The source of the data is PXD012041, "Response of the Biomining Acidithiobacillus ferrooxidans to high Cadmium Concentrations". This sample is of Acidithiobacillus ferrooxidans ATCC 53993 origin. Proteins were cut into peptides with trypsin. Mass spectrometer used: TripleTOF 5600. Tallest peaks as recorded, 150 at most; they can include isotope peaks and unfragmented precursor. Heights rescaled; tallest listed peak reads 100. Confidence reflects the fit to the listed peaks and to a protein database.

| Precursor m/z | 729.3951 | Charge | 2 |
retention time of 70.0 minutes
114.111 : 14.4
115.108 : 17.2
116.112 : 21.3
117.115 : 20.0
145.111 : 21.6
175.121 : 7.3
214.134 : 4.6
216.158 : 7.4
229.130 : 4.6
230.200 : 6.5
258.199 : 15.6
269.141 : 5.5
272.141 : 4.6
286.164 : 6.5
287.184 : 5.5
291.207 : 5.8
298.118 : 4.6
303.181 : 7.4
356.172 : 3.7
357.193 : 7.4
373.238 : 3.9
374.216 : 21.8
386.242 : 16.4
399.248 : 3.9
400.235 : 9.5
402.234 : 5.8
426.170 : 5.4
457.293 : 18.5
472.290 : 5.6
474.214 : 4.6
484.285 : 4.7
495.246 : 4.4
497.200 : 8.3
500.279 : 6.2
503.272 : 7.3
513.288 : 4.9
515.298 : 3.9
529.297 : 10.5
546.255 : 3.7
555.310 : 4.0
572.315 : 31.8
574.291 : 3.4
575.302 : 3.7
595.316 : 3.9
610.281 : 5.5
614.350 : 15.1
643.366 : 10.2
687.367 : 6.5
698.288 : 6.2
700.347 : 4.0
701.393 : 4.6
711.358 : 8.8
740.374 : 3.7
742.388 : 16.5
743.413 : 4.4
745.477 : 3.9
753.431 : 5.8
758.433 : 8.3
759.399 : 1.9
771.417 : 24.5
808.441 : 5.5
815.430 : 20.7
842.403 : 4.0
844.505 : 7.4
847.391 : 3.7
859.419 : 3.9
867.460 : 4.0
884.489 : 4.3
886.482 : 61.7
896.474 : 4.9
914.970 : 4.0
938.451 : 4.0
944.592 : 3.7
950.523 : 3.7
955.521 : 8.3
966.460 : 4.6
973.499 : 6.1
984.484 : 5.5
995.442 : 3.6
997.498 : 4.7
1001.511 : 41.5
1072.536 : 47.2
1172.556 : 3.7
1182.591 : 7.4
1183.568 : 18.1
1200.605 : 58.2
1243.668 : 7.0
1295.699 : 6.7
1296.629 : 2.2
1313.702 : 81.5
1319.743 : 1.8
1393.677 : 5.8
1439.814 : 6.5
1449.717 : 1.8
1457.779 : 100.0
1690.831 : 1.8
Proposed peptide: [+144.1021]-LQADAGALAEAGAR 99%
Mods: an iTRAQ 4-plex tag on the N-terminus; Monoisotopic mass: 1456.7756 Da; Error: +0.0 ppm; Intensity explained: 60%; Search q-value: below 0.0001; Order taken from the database: G12-A13
Annotated peaks:
- precursor, 1457.779
- y10, 886.482
- y13, 1200.605
- y12, 1072.536
- y11, 1001.511
- b4, 572.315
- b7, 771.417
- y4, 374.216
- tag ion, 145.111
- reporter, 116.112
- y9, 815.430
- reporter, 117.115
- b3, 457.293
- y13-NH3, 1183.568
- reporter, 115.108
- b1, 258.199
- reporter, 114.111
- b5, 643.366
- y8, 758.433
- b9, 955.521
- y13-H2O, 1182.591
- y3, 303.181
- y4-NH3, 357.193
- y1, 175.121
- a1, 230.200
- y7, 687.367
- y11-NH3, 984.484
- y2-NH3, 229.130
- b8, 884.489
- b8-NH3, 867.460
- y6, 574.291